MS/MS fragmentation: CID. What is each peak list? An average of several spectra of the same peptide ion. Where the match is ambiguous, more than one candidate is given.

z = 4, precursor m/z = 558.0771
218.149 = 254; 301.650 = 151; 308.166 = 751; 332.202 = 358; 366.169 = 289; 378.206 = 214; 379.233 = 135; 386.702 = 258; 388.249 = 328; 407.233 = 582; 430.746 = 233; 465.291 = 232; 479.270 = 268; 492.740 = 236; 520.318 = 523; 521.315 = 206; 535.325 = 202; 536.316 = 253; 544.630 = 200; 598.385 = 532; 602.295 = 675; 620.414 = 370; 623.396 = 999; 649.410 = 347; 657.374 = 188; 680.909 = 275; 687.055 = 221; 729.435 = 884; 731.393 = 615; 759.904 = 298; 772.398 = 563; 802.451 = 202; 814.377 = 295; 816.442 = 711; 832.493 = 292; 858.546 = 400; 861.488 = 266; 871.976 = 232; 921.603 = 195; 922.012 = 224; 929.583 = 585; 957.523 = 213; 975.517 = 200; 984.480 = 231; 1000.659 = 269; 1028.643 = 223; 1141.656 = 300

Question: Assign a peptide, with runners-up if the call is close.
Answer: AVHVLHDPDPARPLLPLAVAK
Estimated confidence: confident, 99%

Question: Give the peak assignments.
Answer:
| m/z | ion |
|---|---|
| 218.149 | y2 |
| 388.249 | y4 |
| 598.385 | y6 |
| 921.603 | y9 |
| 623.396 | y12 2+ |
| 680.909 | y13 2+ |
| 729.435 | y14 2+ |
| 687.055 | y19 3+ |
| 308.166 | b3 |
| 407.233 | b4 |
| 520.318 | b5 |
| 657.374 | b6 |
| 772.398 | b7 |
| 386.702 | b7 2+ |
| 984.480 | b9 |
| 492.740 | b9 2+ |
| 759.904 | b14 2+ |
| 816.442 | b15 2+ |
| 544.630 | b15 3+ |
| 379.233 | a4 |
| 366.169 | internal LHD |
| 535.325 | internal PARPL |
| 521.315 | b5 isotope |